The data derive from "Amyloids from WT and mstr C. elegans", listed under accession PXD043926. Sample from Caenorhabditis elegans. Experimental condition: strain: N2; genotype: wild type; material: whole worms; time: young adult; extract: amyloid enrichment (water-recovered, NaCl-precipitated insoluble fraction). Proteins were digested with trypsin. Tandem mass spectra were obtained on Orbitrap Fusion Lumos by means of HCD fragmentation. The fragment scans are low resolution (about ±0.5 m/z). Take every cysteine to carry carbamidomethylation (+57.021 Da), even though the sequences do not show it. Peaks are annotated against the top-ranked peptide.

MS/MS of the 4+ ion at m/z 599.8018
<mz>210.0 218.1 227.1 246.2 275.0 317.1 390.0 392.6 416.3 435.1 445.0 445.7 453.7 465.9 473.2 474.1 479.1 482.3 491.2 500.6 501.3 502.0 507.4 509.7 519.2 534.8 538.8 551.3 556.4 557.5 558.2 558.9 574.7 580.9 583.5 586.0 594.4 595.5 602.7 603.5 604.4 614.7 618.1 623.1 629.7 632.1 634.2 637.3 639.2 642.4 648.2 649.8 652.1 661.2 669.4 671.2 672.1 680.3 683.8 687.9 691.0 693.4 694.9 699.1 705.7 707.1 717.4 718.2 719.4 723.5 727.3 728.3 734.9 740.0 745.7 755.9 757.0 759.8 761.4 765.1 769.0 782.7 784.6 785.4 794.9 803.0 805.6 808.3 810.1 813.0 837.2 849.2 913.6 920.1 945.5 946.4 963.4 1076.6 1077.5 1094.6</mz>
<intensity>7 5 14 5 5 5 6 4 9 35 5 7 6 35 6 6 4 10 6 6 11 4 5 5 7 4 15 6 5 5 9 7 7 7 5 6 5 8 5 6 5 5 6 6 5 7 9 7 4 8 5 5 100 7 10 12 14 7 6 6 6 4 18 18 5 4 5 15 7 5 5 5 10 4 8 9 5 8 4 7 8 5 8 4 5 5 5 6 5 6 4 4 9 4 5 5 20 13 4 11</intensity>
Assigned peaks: 317.1 y3+; 435.1 y11+++; 482.3 b8++; 538.8 y9++ or b9-H2O++; 558.2 y5+; 652.1 y11++; 671.2 y6+; 784.6 y7+; 785.4 y7+ isotope; 913.6 y8+; 963.4 b8+; 1094.6 b9+
Peptide call: NMDRQFNGMPEYELLIKAAR (almost certain)
Calculated mass: 2395.1777 Da; Error: +0.2 ppm; Bonds covered: 7 of 19; Protein: Vitellogenin-2 (vit-2, P05690); Location: 1187-1206; Species: Caenorhabditis elegans